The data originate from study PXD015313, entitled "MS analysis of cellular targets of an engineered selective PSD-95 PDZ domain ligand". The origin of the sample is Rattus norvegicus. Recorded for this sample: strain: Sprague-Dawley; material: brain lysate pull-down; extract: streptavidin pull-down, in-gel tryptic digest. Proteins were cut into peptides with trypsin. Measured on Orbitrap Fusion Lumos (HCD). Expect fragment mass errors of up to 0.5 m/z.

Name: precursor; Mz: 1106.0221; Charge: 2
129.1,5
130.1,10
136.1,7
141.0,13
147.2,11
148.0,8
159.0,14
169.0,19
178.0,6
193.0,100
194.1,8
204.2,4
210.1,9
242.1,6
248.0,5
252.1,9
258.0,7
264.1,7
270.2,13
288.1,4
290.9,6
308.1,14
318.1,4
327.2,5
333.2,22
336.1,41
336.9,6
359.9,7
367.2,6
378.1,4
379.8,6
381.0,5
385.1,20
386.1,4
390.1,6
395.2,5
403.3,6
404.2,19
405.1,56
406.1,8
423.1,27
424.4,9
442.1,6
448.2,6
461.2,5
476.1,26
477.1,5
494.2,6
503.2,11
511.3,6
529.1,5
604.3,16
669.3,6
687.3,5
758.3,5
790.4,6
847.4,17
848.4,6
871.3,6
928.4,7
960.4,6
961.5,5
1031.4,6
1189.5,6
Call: [+57.0215]-YDSAPATDGSGTALGWTVAWK (medium)
Neutral mass: 2210.030 Da
Peaks accounted for:
129.1 → y1-H2O
130.1 → y1-NH3
136.1 → immonium Y
147.2 → y1
159.0 → immonium W
193.0 → a1
308.1 → a2
318.1 → b2-H2O
333.2 → y2
336.1 → b2
395.2 → a3
404.2 → y3
405.1 → b3-H2O
406.1 → b3-H2O iso1
423.1 → b3
476.1 → b4-H2O
477.1 → b4-H2O iso1
494.2 → b4
503.2 → y4
604.3 → y5
790.4 → y6
847.4 → y7
848.4 → y7 iso1
960.4 → y8
961.5 → y8 iso1
1031.4 → y9